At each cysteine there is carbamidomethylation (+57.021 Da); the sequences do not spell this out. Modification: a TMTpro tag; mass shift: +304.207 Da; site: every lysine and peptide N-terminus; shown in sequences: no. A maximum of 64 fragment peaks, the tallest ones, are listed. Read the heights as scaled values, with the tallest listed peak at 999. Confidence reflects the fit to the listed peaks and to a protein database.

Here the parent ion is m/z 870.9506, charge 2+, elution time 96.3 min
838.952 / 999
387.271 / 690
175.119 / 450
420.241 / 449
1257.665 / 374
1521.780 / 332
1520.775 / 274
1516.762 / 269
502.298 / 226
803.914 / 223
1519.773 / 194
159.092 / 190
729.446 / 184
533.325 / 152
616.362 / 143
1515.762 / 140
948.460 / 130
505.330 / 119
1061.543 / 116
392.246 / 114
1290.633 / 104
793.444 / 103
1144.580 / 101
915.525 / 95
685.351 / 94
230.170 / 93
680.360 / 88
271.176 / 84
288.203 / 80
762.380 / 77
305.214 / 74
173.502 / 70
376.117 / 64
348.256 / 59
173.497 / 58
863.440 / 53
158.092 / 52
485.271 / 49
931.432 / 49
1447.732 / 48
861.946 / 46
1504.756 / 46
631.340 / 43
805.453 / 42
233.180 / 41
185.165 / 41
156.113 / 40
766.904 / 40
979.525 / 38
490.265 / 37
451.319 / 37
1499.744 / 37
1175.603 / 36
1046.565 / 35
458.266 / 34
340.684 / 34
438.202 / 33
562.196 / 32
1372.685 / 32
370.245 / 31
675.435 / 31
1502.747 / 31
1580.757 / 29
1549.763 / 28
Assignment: DLM[Oxidation]LWMEDVIR
Estimated confidence: 99%
Lower-ranked matches: none
Mods: oxidation on M3
Elemental formula: C71[13C]7H126N16[15N]2O22S2
Calculated monoisotopic mass: 1739.8911 Da
Error: -2.6 ppm
Bond coverage: 10 of 10
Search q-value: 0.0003
Residues whose order the peaks leave open: none
Annotation:
mz,ion
838.952,precursor-CH4SO 2+
387.271,y3
175.119,y1
420.241,b1
1257.665,y10-CH4SO
502.298,y4
159.092,imm W
729.446,b4-CH4SO
533.325,b2
616.362,b3-CH4SO
948.460,y7
505.330,a2
1061.543,y8
392.246,a1
1290.633,b8-CH4SO
793.444,b4
1144.580,y9-CH4SO
915.525,b5-CH4SO
680.360,b3
271.176,y2-NH3
288.203,y2
762.380,y6
305.214,intact tag
376.117,int(MED)
158.092,y1-NH3
485.271,y4-NH3
931.432,y7-NH3
861.946,precursor-H2O 2+
631.340,y5
979.525,b5
1175.603,b7-CH4SO
1046.565,b6-CH4SO
562.196,int(WMED)
370.245,y3-NH3

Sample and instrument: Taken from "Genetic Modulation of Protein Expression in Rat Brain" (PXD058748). In terms of species, the sample is from Rattus norvegicus. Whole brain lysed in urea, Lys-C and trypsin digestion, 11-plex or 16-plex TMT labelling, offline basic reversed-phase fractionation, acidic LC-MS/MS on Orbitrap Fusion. Sample details: material: whole brain. Proteolytic enzyme: trypsin. The mass spectrometer used was Orbitrap Fusion, with HCD as the fragmentation method.